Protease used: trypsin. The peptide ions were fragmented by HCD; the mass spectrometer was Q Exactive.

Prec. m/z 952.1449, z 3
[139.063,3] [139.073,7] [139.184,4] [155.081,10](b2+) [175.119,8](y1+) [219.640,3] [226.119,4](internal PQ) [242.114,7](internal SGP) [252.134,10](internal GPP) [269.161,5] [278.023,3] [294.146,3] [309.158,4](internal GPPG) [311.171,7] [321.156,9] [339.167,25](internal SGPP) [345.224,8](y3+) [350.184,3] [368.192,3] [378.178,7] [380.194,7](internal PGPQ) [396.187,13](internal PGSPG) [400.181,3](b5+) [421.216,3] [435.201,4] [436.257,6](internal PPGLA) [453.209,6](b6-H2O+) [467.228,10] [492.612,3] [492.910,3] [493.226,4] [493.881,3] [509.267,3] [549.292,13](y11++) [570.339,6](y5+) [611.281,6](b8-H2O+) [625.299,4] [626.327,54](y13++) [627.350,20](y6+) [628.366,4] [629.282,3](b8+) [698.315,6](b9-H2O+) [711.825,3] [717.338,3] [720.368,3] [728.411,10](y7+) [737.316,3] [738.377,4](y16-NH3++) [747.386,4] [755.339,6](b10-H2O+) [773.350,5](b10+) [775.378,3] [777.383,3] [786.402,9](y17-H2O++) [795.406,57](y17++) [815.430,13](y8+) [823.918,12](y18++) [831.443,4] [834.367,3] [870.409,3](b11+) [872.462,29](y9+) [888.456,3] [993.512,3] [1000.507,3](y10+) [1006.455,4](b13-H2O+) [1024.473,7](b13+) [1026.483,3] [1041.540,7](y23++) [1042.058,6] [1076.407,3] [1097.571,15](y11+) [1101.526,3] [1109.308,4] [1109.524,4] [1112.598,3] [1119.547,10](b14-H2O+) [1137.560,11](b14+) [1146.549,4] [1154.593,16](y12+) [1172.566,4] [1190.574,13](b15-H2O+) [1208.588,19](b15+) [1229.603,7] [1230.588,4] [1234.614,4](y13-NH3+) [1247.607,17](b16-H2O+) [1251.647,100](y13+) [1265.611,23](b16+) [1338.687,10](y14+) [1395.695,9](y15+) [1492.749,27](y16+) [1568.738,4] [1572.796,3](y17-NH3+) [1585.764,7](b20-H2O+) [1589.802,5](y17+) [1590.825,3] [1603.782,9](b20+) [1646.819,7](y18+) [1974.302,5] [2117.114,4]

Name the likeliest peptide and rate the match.
GPTGSAGTSGPPGLAGPPGSPGPQGSTGPQGIR
How sure: 0.99

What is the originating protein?
Collagen alpha-2(V) chain (Col5a2, Q3U962), residues 430 to 462.

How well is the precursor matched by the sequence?
The calculated m/z is 952.1408, so the error is +4.3 ppm.

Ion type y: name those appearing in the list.
y1, y3, y5, y6, y7, y8, y9, y10, y11, y12, y13, y14, y15, y16, y17, y18 and y23.

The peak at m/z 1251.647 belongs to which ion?
m/z 1251.647: y13+, the last 13 residues (PGPQGSTGPQGIR), charge 1+.